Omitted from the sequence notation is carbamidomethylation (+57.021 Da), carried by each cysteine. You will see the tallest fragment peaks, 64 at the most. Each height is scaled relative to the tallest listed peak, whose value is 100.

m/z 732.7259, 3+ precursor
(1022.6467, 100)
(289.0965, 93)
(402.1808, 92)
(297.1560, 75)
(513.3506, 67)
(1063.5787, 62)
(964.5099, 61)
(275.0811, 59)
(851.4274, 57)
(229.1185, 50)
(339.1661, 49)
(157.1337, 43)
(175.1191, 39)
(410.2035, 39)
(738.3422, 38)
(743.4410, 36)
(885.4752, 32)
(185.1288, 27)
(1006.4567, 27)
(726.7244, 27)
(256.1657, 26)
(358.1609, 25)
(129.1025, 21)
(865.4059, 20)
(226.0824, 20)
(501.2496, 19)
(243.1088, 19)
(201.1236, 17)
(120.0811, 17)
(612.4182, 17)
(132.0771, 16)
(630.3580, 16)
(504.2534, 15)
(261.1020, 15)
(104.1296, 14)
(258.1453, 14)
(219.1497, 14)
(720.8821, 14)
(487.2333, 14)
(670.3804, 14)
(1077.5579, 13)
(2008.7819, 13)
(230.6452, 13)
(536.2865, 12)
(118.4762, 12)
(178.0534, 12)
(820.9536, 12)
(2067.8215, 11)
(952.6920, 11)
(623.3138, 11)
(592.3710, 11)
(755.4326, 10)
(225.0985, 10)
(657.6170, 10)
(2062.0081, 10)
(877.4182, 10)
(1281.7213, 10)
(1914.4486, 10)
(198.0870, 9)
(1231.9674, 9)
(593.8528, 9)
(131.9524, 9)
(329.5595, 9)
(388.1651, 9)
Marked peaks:
mz,ion
129.10,y1-H2O
225.10,b2-H2O
226.08,b2-NH3
243.11,b2
339.17,b3-NH3
410.20,b4-NH3
513.35,y4
612.42,y5
670.38,y12++
726.72,precursor-H2O+++
755.43,y14++
820.95,y15++
885.48,y16++
1022.65,y9
What it could be: {"QNLAEMGLAMDPNKAVPLRK": 0.90}
Mods: none | Formula: C94H162N28O28S2 | Calculated monoisotopic mass: 2195.1555 Da | Intensity explained: 26% | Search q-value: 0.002 | Source protein: Nucleolar protein 16 (Nop16, Q9CPT5) | Location: 51-70 | Protein's organism: Mus musculus | Neutral mass: 2195.156 Da | Order not shown by the fragments: Q1-N2, L3-A4, G7-L8, A9-D11, P12-A15, P17-K20

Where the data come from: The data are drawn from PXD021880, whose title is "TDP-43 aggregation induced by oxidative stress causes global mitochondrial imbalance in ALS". Sample from Mus musculus. Proteolytic enzyme: trypsin. The mass spectrometer was Q Exactive HF. Peaks come from MaxQuant's processed lists, in which most multiply charged fragments are given as 1+.